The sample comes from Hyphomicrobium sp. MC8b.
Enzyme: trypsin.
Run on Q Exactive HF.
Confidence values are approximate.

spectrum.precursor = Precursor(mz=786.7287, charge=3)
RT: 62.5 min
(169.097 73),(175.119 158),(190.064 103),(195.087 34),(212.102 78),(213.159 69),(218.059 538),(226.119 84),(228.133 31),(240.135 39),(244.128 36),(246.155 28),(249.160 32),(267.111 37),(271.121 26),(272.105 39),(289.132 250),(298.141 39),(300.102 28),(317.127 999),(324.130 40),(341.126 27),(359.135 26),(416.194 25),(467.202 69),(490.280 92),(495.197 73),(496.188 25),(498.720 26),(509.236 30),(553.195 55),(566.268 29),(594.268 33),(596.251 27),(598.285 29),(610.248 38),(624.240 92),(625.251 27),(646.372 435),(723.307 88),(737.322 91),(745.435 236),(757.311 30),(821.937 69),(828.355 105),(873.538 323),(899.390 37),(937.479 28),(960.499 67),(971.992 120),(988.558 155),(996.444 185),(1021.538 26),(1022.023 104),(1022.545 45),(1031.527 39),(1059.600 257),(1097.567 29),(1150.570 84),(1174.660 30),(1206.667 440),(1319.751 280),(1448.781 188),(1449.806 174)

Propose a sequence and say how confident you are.
C(cam)GVVANDGHEIFADKVGVMLAR
Chance of being right: 99%
Alternatives: n/a

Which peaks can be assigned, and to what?
175.119 is y1, 246.155 is y2, 490.280 is y4, 646.372 is y6, 745.435 is y7, 873.538 is y8, 988.558 is y9, 1059.600 is y10, 1206.667 is y11, 1319.751 is y12, 1448.781 is y13, 821.937 is y15(2+), 971.992 is y18(2+), 1021.538 is y19(2+), 218.059 is b2, 317.127 is b3, 416.194 is b4, 190.064 is a2, 289.132 is a3, 195.087 is internal GH, 244.128 is internal DK, 267.111 is internal HE, 324.130 is internal GHE

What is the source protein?
Phosphomannomutase / phosphoglucomutase (SAMN04488557_4163, A0A1I7NWU2, Hyphomicrobium facile), residues 265 to 286; it is shared, with other genes numbering 1.